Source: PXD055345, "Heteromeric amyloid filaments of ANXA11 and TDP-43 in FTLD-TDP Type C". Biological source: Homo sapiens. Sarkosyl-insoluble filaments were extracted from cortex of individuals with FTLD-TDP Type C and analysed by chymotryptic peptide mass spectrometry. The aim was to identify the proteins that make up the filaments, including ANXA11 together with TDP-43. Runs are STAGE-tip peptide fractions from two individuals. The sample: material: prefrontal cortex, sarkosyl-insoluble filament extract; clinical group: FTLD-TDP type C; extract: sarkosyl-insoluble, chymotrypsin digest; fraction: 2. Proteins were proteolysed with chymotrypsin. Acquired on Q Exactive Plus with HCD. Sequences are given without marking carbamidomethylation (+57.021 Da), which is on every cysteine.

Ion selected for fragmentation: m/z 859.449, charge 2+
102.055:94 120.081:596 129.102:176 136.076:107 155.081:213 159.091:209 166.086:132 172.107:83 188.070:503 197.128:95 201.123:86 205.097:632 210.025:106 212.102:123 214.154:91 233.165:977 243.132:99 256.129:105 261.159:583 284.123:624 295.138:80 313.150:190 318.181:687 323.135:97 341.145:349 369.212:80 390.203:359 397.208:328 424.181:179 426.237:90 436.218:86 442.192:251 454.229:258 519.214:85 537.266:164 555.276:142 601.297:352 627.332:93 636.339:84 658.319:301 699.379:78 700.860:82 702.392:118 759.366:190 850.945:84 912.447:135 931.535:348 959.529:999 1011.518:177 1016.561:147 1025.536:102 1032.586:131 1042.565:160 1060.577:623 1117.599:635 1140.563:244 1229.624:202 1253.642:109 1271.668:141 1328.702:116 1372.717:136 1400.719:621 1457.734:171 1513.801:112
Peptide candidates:
  FIEVGRSAVTGPGELW - 99%
Modified residues: none
Elemental formula: C79H120N20O23
Calculated mass: 1716.8835 Da
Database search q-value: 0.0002
Source protein: Insulin receptor substrate 2 (IRS2, Q9Y4H2)
Residues: 256-271
Measured neutral mass: 1716.883 Da
Order not fixed by the main ion series: F1-I2, G5-R6, S7-V9, P12-G13
Peak annotations:
102.055,imm E
120.081,imm F
155.081,internal-GP
159.091,imm W
201.123,internal-VT
205.097,y1+
212.102,internal-GPG
233.165,a2+
243.132,internal-IE
256.129,internal-TGP
261.159,b2+
284.123,internal-PGE
313.150,internal-TGPG
318.181,y2+
341.145,internal-GPGE
390.203,b3+
397.208,internal-PGEL
601.297,y5+
627.332,b13-H2O++
636.339,b13++
658.319,y6+
700.860,b14++
702.392,b6+
759.366,y7+
931.535,a9+
959.529,b9+
1032.586,a10+
1042.565,b10-H2O+
1060.577,b10+
1117.599,b11+
1229.624,y12+
1271.668,b13+
1328.702,y13+
1372.717,a14+
1400.719,b14+
1457.734,y14+
1513.801,b15+